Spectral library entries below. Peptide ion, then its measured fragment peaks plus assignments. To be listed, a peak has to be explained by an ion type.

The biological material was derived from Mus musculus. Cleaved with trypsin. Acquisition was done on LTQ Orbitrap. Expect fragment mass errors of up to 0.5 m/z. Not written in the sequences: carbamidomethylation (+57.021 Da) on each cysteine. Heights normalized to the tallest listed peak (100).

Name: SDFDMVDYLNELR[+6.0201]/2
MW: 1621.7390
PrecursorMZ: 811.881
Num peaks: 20
294.23 6 y2
423.18 6 y3
464.90 13 b4 or y7²⁺
537.28 41 y4
596.05 30 b5
597.15 4 b5 iso1
650.34 21 y5
676.96 10 b6-H2O
695.19 38 b6
696.34 10 b6 iso1
710.80 7 y11²⁺
768.50 15 y12²⁺
928.33 100 y7
973.12 6 b8
1027.25 61 y8
1086.28 29 b9
1087.32 8 b9 iso1
1158.65 5 y9
1273.47 4 y10
1329.22 11 b11
Estimated confidence: 0.99

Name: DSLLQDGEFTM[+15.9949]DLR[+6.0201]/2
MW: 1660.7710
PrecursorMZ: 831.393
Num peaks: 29
294.33 16 y2
298.13 15 b3-H2O
316.02 19 b3
409.38 22 y3
429.15 24 b4
556.38 26 y4
657.35 58 y5
672.39 15 b6
673.99 58 y11²⁺
730.62 31 y12²⁺
804.45 98 y6
805.46 26 y6 iso1
822.63 65 prec-H2O²⁺
858.41 21 b8
859.38 11 b8 iso1
933.53 9 y7
990.48 75 y8
991.60 22 y8 iso1
1005.39 19 b9
1006.57 9 b9 iso1
1105.61 100 y9
1233.52 75 y10
1234.57 28 y10 iso1
1253.51 12 b11
1254.60 9 b11 iso1
1346.71 10 y11
1368.52 16 b12
1481.74 13 b13
1482.71 9 b13 iso1
Estimated confidence: 0.99

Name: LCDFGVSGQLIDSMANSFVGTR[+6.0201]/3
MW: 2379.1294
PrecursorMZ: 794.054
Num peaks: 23
339.25 57 y3
438.23 36 y4
585.38 36 y5
595.58 18 y11²⁺ or b11²⁺
672.42 27 y6
692.24 95 b6
693.21 31 b6 iso1
779.42 28 b7
786.43 43 y7
835.97 97 y16-H2O²⁺ or b8
839.40 25 y8-H2O
844.95 49 y16²⁺
857.59 32 y8
889.51 32 b17-H2O²⁺
898.10 55 b17²⁺
947.30 22 b9-NH3
962.78 94 b18-H2O²⁺
971.82 32 b18²⁺
1012.58 33 b19-H2O²⁺
1021.30 100 b19²⁺
1041.09 16 b20-H2O²⁺
1054.30 31 y20²⁺
1190.46 36 y11 or b11
Estimated confidence: 0.99

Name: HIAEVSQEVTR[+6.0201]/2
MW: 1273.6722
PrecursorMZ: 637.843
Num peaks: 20
223.17 9 a2
251.10 19 b2
304.15 6 b3-H2O
451.41 4 b4
510.46 3 y4
550.35 10 b5
620.48 6 y5-H2O
629.09 13 prec-H2O²⁺
725.49 23 y6
726.60 2 y6 iso1
824.50 16 y7
825.69 2 y7 iso1
894.45 2 b8
953.54 14 y8
954.52 2 y8 iso1
993.51 2 b9
1024.64 100 y9
1025.61 24 y9 iso1
1137.71 10 y10
1138.71 2 y10 iso1
Estimated confidence: 0.99